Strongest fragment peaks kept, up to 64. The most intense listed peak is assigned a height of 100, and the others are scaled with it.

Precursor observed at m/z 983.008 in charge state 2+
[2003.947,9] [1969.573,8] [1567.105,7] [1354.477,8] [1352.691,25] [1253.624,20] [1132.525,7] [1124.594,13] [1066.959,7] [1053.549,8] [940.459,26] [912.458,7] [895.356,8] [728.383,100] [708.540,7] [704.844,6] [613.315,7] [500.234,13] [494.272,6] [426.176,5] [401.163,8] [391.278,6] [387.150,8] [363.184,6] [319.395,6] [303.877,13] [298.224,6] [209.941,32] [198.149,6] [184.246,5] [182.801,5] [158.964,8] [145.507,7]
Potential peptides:
#1 VDGDIIVEALPDPGYVHR, probability 90%
PTMs: none; Share of listed intensity explained: 57%; Bonds covered: 8 of 17; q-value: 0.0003; Species: Candidatus Nitrosocaldus
Fragment assignments: 387.150 b4 | 401.163 int. DGDI | 500.234 b5 | 613.315 b6 | 728.383 y6 | 912.458 b9 | 940.459 y8 | 1053.549 y9 | 1124.594 y10 | 1253.624 y11 | 1352.691 y12

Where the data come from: Taxon: Candidatus Nitrosocaldus cavascurensis. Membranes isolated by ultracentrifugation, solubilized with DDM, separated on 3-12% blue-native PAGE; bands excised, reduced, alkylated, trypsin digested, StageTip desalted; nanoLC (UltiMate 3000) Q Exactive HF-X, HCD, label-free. The sample: material: cell membrane fraction; medium: freshwater medium with 1 mM ammonium chloride and 1 mM pyruvate; setting: bioreactor batch culture at 68 °C, pH 7.0; extract: n-dodecyl-beta-D-maltoside solubilized membrane proteins, blue-native PAGE gel bands. The protease used was trypsin. Processing: isotope clusters collapsed and converted to charge 1; other peaks left as measured.